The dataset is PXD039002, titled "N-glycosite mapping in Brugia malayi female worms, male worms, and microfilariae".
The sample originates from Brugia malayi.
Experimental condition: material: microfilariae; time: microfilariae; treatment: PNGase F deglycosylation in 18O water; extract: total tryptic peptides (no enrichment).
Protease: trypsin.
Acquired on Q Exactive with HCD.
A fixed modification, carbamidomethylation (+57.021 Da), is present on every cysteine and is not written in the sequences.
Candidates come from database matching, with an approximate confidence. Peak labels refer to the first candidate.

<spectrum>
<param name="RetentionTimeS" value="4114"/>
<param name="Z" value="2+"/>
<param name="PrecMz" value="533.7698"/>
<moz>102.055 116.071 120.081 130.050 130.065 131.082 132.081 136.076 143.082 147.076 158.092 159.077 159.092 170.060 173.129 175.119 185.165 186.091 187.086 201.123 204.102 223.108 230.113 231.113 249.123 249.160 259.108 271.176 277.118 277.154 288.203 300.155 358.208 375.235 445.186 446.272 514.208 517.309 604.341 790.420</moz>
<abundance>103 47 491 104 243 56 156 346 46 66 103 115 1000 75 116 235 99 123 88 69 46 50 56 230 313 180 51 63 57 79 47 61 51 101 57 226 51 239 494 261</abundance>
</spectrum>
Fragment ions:
  102.055 a1
  120.081 F immonium
  131.082 internal SA-CO
  143.082 internal AA
  158.092 y1-NH3
  159.077 internal SA
  159.092 W immonium
  173.129 internal SL-CO
  175.119 y1
  201.123 internal SL
  230.113 internal SAA
  249.123 a2
  259.108 b2-H2O
  271.176 y2-NH3
  277.118 b2
  288.203 y2
  358.208 y3-NH3
  375.235 y3
  445.186 b3-H2O
  446.272 y4
  517.309 y5
  604.341 y6
  790.420 y7
Assignment: EFWSAASLR
How sure: very high
PTMs: none
Formula: C49H71N13O14
Monoisotopic mass: 1065.5243 Da
Backbone bonds with an ion: 7 of 8
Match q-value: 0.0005
Protein's organism: Brugia malayi
Residues the ladder does not order: E1-F2